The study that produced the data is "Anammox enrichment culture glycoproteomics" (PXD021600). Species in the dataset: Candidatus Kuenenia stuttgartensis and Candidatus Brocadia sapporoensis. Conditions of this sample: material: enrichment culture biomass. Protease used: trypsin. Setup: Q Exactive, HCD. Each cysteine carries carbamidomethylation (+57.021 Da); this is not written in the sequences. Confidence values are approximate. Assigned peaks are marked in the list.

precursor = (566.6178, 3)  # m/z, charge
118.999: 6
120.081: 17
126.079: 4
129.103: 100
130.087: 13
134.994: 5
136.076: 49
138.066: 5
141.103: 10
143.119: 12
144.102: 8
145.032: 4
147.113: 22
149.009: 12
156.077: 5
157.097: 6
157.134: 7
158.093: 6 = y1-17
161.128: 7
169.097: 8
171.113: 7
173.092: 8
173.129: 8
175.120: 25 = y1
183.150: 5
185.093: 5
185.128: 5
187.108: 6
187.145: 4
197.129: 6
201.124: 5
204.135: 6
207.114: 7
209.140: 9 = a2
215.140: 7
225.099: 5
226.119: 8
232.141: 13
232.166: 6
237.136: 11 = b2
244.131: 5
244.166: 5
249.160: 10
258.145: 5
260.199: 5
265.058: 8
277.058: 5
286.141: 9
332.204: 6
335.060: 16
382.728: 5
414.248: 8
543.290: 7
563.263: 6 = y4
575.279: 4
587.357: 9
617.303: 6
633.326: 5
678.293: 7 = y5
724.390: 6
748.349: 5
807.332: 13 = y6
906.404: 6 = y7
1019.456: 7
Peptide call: HVIKNEAVEDEVCR
ID confidence: 0.90
PTMs: only the fixed ones
Explained intensity: 13%
Taxon: Kuenenia stuttgartiensis
Order taken from the database: H1-V2, I3-A7, E11-C13